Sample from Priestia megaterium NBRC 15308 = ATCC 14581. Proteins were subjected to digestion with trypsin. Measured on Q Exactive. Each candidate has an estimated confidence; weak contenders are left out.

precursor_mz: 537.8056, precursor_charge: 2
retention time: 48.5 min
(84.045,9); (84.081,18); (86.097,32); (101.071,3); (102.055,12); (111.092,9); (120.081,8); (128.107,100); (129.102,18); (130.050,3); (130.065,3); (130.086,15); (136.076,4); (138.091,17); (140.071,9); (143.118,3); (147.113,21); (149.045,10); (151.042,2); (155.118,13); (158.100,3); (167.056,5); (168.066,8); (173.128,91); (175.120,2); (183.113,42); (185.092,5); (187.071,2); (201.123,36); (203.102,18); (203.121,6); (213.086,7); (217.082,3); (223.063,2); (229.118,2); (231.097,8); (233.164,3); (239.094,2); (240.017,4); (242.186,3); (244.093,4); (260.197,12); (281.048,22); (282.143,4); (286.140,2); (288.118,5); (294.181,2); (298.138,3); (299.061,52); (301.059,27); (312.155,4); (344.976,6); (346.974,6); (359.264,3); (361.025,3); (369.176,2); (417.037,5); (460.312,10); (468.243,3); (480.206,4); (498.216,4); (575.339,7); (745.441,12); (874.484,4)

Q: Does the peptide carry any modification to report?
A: Modifications to report: none.

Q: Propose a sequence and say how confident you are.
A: VTEGLDTVLK - firm

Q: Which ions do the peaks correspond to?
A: y1 +K at 147.113 | y2 +L at 260.197 | y3 +V at 359.264 | y4 +T at 460.312 | y5 +D at 575.339 | y7 +GL at 745.441 | y8 +E at 874.484 | b2 +VT at 201.123 | y1-H2O at 129.102 | y1-NH3 at 130.086 | y2-H2O at 242.186 | b2-H2O at 183.113 | b3-H2O at 312.155 | b4-H2O at 369.176 | a2 at 173.128 | internal-GLD at 286.140 | internal-TEG at 288.118 | Imm-E-H2O at 84.045 | Imm-K-NH3 at 84.081 | Imm-L/I at 86.097 | Imm-E at 102.055

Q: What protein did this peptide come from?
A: Peptidyl-prolyl cis-trans isomerase (ppiB, A0A0B6AVH1), residues 120 to 129.

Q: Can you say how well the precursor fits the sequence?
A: The error is -0.2 ppm relative to the theoretical m/z of 537.8057.